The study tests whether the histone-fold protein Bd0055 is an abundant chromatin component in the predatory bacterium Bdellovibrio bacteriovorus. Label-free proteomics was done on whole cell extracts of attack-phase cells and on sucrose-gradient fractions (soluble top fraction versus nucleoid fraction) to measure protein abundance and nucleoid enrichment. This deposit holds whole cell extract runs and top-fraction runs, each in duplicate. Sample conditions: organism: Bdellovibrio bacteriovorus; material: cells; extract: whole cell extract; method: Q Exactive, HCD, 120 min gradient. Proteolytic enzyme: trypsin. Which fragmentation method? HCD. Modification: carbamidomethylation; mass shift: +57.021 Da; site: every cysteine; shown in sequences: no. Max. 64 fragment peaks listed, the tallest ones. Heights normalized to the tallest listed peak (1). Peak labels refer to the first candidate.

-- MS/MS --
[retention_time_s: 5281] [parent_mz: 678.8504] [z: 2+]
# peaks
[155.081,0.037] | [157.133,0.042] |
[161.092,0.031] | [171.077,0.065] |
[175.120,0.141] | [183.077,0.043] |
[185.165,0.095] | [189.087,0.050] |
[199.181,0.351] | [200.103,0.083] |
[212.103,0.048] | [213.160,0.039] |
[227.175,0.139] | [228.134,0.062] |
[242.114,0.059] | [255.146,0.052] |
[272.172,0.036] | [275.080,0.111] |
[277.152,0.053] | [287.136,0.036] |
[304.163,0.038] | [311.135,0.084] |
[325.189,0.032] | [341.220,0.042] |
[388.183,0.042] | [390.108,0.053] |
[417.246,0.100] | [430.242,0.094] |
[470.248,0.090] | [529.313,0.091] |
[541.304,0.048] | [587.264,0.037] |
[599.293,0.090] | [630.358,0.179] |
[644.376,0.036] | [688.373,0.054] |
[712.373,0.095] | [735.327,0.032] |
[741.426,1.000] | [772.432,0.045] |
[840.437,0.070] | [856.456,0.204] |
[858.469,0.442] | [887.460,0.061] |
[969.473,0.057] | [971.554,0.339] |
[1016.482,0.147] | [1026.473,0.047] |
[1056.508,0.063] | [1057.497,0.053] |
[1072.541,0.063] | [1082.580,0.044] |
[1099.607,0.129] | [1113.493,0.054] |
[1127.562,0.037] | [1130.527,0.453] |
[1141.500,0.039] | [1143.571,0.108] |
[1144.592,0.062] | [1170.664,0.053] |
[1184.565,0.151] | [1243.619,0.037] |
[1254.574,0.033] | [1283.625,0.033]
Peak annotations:
mz,ion
175.120,y1 +R
304.163,y2 +E
417.246,y3 +L
644.376,y5 +NI
741.426,y6 +P
856.456,y7 +D
1016.482,y8 +C
1130.527,y9 +N
1243.619,y10 +I
227.175,b2 +II
341.220,b3 +N
287.136,y2-NH3
1113.493,y9-NH3
199.181,a2
212.103,int PN
228.134,int IN
275.080,int NC
325.189,int PNI
390.108,int NCD
Ranked matches:
1. IINCDPNILER: 99%
Formula: C57H97N17O19S | Mass error: -0.4 ppm | Bond coverage: 9 of 10 | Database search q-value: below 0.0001 | Species: Bdellovibrio bacteriovorus | Measured neutral mass: 1355.686 Da
Probably co-isolated: QAQYNFVGASEQLESAHR/3 at m/z 678.99, with b2 200.103, y4 470.248, y5 599.293, y6 712.373, y7 840.437, y8 969.473, y9 1056.508, y11 1184.565